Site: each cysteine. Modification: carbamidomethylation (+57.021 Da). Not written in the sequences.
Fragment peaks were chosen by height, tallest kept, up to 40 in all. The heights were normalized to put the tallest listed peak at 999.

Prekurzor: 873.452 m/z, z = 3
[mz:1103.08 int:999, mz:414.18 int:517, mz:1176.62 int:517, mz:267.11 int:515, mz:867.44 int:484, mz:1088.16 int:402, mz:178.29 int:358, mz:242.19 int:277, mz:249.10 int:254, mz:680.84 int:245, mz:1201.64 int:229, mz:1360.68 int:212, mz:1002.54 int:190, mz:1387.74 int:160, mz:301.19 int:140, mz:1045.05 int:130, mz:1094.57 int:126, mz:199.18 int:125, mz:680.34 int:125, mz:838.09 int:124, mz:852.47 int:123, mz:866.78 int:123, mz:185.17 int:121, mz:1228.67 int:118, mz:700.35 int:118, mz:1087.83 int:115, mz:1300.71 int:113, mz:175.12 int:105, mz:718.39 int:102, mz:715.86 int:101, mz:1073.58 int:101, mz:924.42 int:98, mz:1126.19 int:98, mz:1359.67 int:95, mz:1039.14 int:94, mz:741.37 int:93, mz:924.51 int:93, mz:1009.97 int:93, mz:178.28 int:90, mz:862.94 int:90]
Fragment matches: y6 718.39; y9 1002.54; y10 1073.58; y11 1201.64; y12 1300.71; y13 1387.74; y17 2+ 924.51; y20 2+ 1103.08; y21 2+ 1176.62; b2 267.11; b3 414.18; y20-NH3 2+ 1094.57; b2-H2O 249.10; b12-H2O 2+ 700.35; precursor-H2O 3+ 867.44
Ranked matches:
* EHFPEMPIHLSVQANAVNWATVK	0.90
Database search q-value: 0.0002 | Protein match: tRNA hydroxylation protein P (trhP, P76403) | Location: 106-128 | Organism: Escherichia coli | Order not shown by the fragments: E1-H2, P4-M6, P7-L10, N15-V17, N18-K23

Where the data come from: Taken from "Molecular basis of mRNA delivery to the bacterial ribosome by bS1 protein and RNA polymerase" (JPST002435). The sample was obtained from Escherichia coli. Conditions of this sample: fraction: peptide SEC fraction 7. Proteins were digested with trypsin. Acquired on Orbitrap Fusion Lumos with HCD.